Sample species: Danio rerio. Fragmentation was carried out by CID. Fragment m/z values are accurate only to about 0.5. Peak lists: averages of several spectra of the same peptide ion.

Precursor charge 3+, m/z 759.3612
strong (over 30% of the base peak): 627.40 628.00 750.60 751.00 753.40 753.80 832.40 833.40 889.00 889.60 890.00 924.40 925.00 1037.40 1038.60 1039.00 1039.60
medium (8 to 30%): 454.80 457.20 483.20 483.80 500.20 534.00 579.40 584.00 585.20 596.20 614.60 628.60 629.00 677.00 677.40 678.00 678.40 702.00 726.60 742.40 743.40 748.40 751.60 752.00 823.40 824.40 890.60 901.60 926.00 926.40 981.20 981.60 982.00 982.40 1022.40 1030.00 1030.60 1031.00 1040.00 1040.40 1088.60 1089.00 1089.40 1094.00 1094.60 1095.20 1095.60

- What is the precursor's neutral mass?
  2275.062 Da, found by subtracting 1.00728 from the m/z and multiplying the difference by 3.

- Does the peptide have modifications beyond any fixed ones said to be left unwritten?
  Modifications to report: none.

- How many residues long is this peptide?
  The peptide has 20 residues.

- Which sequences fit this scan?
  VTNNALYFVSNEHNESPGQR - confident

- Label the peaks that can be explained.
  889.00 = y15++ | 1038.60 = y18++ | 832.40 = y14++ | 753.40 = p-H2O+++ | 751.00 = y13++ | 924.40 = y8 | 628.00 = y11++ | 981.60 = y17++ | 1089.00 = y19++ | 483.20 = b5-NH3 | 457.20 = y4 | 677.00 = b12++ | 500.20 = b5 | 1022.40 = b9

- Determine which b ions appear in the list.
  b5, b9 and b12.